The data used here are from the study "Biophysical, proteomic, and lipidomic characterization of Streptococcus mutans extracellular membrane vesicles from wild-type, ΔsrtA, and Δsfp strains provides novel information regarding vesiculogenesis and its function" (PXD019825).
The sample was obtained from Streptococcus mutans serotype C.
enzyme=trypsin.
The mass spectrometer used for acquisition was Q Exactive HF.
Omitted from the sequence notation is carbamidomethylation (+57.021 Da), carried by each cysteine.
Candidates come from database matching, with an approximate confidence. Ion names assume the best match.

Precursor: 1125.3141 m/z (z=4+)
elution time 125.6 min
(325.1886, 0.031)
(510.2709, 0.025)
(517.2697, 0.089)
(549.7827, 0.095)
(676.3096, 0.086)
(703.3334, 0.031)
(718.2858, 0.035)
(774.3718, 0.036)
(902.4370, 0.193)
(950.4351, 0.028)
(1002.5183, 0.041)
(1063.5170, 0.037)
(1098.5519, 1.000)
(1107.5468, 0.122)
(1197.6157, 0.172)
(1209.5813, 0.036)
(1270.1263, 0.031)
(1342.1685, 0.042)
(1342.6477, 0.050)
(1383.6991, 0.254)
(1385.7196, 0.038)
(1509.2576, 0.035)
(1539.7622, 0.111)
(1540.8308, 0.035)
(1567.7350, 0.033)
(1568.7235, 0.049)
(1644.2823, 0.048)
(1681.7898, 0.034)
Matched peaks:
1098.5519	y11+
1383.6991	y13+
902.4370	y9+
1197.6157	y12+
1107.5468	b20++
1539.7622	y15+
549.7827	y11++
517.2697	y4+
1209.5813	b10+
774.3718	y7+
1567.7350	b14+
703.3334	y6+
325.1886	internal-PQV
Proposed sequence: YTNDRGELIFTAADIKGYANPQVSGYLGVWVPVGAAADQDVR with an M+1 precursor (90%)
PTMs: none | Calculated monoisotopic mass: 4496.2401 Da | Share of listed intensity explained: 78% | Precursor neutral mass: 4497.227 Da (M+1 peak) | Order not fixed by the main ion series: Y1-F10, T11-D14, I15-N20, P21-L27, G28-V29, P32-V33, G34-A35, A37-D38, Q39-R42